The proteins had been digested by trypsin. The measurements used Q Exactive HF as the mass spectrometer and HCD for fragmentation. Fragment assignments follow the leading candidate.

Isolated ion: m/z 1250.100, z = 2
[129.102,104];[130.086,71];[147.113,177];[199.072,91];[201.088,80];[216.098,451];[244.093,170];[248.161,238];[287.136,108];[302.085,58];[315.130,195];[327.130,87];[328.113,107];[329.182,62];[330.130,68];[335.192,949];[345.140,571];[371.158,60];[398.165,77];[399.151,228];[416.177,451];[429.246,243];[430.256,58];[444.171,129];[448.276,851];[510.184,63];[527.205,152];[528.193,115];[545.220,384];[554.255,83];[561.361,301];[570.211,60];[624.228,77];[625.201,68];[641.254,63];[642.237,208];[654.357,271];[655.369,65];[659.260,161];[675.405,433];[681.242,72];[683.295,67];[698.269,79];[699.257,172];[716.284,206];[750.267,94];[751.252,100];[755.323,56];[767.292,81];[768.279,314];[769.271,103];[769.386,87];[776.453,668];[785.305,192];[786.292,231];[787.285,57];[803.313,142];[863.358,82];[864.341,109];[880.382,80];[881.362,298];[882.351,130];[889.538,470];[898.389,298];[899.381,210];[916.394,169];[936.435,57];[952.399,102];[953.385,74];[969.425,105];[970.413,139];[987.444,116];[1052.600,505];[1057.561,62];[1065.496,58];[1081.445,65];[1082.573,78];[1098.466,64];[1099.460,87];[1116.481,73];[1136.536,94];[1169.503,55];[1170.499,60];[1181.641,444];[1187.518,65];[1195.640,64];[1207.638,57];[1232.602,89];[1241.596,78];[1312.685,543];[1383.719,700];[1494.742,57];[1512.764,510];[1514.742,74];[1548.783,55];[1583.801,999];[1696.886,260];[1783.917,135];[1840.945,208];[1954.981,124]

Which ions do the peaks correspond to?
147.113 -> y1 +K; 248.161 -> y2 +T; 335.192 -> y3 +S; 448.276 -> y4 +L; 561.361 -> y5 +I; 675.405 -> y6 +N; 776.453 -> y7 +T; 889.538 -> y8 +L; 1052.600 -> y9 +Y; 1181.641 -> y10 +E; 1312.685 -> y11 +M; 1383.719 -> y12 +A; 1512.764 -> y13 +E; 1583.801 -> y14 +A; 1696.886 -> y15 +I; 1783.917 -> y16 +S; 1840.945 -> y17 +G; 1954.981 -> y18 +N; 216.098 -> b2 +TN; 345.140 -> b3 +E; 416.177 -> b4 +A; 545.220 -> b5 +E; 659.260 -> b6 +N; 716.284 -> b7 +G; 803.313 -> b8 +S; 916.394 -> b9 +I; 987.444 -> b10 +A; 1116.481 -> b11 +E; 1187.518 -> b12 +A; 129.102 -> y1-H2O; 130.086 -> y1-NH3; 1494.742 -> y13-H2O; 199.072 -> b2-NH3; 327.130 -> b3-H2O; 328.113 -> b3-NH3; 398.165 -> b4-H2O; 399.151 -> b4-NH3; 527.205 -> b5-H2O; 528.193 -> b5-NH3; 641.254 -> b6-H2O; 642.237 -> b6-NH3; 698.269 -> b7-H2O; 699.257 -> b7-NH3; 785.305 -> b8-H2O; 786.292 -> b8-NH3; 898.389 -> b9-H2O; 899.381 -> b9-NH3; 969.425 -> b10-H2O; 970.413 -> b10-NH3; 1098.466 -> b11-H2O; 1099.460 -> b11-NH3; 1169.503 -> b12-H2O; 1170.499 -> b12-NH3; 1241.596 -> parent-NH3++; 201.088 -> EA internal; 244.093 -> NE internal; 315.130 -> NEA internal; 329.182 -> LTN internal; 330.130 -> EAE internal; 444.171 -> NEAE internal

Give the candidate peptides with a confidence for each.
TNEAENGSIAEAMEYLTNILSTK, firm, 99%

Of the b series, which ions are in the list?
b2, b3, b4, b5, b6, b7, b8, b9, b10, b11 and b12.

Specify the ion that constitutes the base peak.
For m/z 1583.801, the assignment is y14: the last 14 residues (AEAMEYLTNILSTK), charge 1+.